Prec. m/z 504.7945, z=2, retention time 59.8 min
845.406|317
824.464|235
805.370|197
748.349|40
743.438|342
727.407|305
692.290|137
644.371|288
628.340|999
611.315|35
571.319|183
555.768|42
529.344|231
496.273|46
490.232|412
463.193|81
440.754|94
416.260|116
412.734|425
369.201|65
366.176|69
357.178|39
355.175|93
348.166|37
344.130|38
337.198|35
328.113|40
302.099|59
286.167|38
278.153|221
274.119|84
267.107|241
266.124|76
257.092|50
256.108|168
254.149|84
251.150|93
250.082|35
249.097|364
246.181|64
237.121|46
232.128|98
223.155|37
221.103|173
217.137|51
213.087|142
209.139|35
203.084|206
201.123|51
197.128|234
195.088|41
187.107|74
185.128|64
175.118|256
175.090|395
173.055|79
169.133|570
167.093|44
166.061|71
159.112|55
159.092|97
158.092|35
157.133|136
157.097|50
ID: LAPVGPGIER
Assignment confidence: 99%
Formula: C45H77N13O13
Matched intensity: 29%
Bond coverage: 5 of 9
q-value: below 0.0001
Protein: Replication restart protein PriA (priA, Q5LNS6)
Residues the ladder does not order: L1-A2, P6-E9
Annotated peaks:
- 175.118: y1
- 571.319: y5
- 628.340: y6
- 727.407: y7
- 824.464: y8
- 412.734: y8^2+
- 185.128: b2
- 158.092: y1-NH3
- 611.315: y6-NH3
- 157.133: a2
- 254.149: PVG internal

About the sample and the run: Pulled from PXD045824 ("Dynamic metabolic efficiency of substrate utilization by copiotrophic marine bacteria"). The study's record names Alteromonas macleodii and Ruegeria pomeroyi DSS-3. Sample details: strain: DSS-3; material: cells; medium: acetate. The peptides come from proteins digested with trypsin. Spectrometer: Orbitrap Fusion.